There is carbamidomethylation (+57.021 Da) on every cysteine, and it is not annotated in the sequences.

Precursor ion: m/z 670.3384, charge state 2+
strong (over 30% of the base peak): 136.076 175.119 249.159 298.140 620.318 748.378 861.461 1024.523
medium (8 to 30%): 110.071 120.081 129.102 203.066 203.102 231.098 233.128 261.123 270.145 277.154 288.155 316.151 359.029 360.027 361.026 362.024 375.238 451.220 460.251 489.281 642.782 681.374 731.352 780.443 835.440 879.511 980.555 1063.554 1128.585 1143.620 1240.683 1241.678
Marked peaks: 175.119 (y1 +R), 375.238 (y3 +SL), 489.281 (y4 +N), 620.318 (y5 +M), 748.378 (y6 +Q), 861.461 (y7 +L), 1024.523 (y8 +Y), 203.066 (b2 +N[Deamidated]S), 316.151 (b3 +L), 731.352 (y6-17), 298.140 (b3-18), 288.155 (a3), 249.159 (int LY-28), 277.154 (int LY), 136.076 (imm. Y)
Peptide: N[Deamidated]SLYLQMNSLR
Assignment confidence: very high, 98%
Modified residues: deamidation on N1
Calculated monoisotopic mass: 1338.6602 Da
Share of listed intensity explained: 62%
Cleavages seen: 8 of 10
Observed mass: 1338.662 Da
Order not shown by the fragments: N1-S2, S9-L10

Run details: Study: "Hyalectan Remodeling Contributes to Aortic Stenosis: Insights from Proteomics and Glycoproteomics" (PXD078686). This sample is of Homo sapiens origin. The sample: material: aortic valve leaflet; extract: 4 M guanidine hydrochloride extract (core matrisome), deglycosylated. Proteins were cut into peptides with trypsin. The measurements used Q Exactive HF as the mass spectrometer and HCD for fragmentation.